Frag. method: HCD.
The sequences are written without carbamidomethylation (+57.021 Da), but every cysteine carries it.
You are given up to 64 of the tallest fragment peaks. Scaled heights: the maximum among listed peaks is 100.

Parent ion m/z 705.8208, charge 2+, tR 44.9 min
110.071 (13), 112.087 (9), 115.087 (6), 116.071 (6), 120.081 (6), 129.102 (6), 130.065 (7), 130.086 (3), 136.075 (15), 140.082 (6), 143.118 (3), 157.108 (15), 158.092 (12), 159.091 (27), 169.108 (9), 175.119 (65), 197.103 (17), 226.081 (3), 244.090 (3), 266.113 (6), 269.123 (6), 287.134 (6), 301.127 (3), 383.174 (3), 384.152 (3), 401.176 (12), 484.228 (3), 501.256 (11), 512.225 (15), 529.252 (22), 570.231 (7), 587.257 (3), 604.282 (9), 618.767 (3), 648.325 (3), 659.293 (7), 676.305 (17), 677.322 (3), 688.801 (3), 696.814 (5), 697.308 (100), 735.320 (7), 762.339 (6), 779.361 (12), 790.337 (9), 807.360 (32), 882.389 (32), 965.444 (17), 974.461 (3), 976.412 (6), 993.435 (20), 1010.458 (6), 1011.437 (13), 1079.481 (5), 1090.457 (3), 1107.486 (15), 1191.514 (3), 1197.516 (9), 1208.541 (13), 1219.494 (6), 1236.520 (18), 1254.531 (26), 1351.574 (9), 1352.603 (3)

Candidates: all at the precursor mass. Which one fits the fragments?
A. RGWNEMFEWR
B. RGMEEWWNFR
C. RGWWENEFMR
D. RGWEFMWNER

D: RGWEFMWNER. Matches (b and y ions) = 6 for A, 5 for B, 6 for C and 13 for D.

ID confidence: 0.99
Fragment ions: 175.12 y(1), 604.28 y(4), 735.32 y(5), 882.39 y(6), 1011.44 y(7), 1197.52 y(8), 1254.53 y(9), 529.25 b(4), 807.36 b(6), 993.44 b(7), 1107.49 b(8), 1236.52 b(9), 618.77 b(9)^2, 157.11 y(1)-H2O, 158.09 y(1)-NH3, 287.13 y(2)-NH3, 401.18 y(3)-NH3, 587.26 y(4)-NH3, 197.10 b(2)-NH3, 512.23 b(4)-NH3, 659.29 b(5)-NH3, 790.34 b(6)-NH3, 976.41 b(7)-NH3, 1090.46 b(8)-NH3, 1219.49 b(9)-NH3, 501.26 a(4), 779.36 a(6), 965.44 a(7), 1079.48 a(8), 696.81 prec-H2O^2, 697.31 prec-NH3^2, 226.08 internal NE-H2O, 244.09 internal NE, 301.13 internal WN, 112.09 Imm-R-NH3, 120.08 Imm-F, 159.09 Imm-W